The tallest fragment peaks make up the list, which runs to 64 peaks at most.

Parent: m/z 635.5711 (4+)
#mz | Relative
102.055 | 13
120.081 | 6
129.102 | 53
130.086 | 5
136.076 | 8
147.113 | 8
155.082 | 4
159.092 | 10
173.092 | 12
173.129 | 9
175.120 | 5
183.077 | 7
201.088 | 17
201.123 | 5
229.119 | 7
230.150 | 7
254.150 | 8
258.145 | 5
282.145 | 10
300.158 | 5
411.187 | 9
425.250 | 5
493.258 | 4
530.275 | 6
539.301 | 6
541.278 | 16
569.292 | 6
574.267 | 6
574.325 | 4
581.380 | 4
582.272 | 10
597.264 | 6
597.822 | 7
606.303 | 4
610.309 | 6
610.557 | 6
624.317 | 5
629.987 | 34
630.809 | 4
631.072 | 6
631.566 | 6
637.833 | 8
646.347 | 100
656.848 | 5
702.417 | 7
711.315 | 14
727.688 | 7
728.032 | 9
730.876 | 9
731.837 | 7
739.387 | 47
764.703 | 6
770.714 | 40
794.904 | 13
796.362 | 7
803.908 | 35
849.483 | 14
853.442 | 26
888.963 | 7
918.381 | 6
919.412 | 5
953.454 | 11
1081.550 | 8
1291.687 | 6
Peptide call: TKETREDGTEISDEVFKNIAEK
How sure: high, 90%
Alternatives: none in contention
Modified residues: none | Molecular formula: C107H175N29O42 | Precursor error: +4.1 ppm | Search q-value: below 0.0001 | Source protein: 2-oxosuberate synthase, first step (aksA, Q6M0W5) | Location: 362-383 | Taxon: Methanococcus maripaludis | Residues the ladder does not order: T4-E10, S12-D13, N18-E21
Fragment matches: y1 +K 147.11; y5 574.33; y6 +K 702.42; y7 +F 849.48; y7(2+) 425.25; y9(2+) +EV 539.30; y19(3+) 727.69; y20(3+) +E 770.71; y21(4+) +K 610.31; b2 +TK 230.15; b10(2+) 574.27; b11(2+) +I 630.81; b13(2+) +SD 731.84; b14(2+) +E 796.36; y1-18 129.10; y1-17 130.09; y2-18 258.15; y17-18(2+) 953.45; b5-17(2+) 300.16; p-18(4+) 631.07; immonium E 102.06; immonium F 120.08; y21(4+) isotope 610.56
Probable co-eluting peptide: EAVEWPIKNKEMFER (3+, m/z 635.99): y1 175.12; b2 201.09; y4 582.27; y5 711.32; y8 1081.55; y10 1291.69

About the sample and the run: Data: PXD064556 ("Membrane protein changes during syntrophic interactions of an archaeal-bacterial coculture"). Species listed for the study: Nitratidesulfovibrio vulgaris str. Hildenborough and Methanococcus maripaludis S2. Sample conditions: treatment: monoculture; material: whole cells; medium: CCMA medium, anaerobic, 37 °C; time: stationary phase. The proteins had been digested by trypsin. Instrument used: Orbitrap Exploris 480. Fragmentation used: HCD.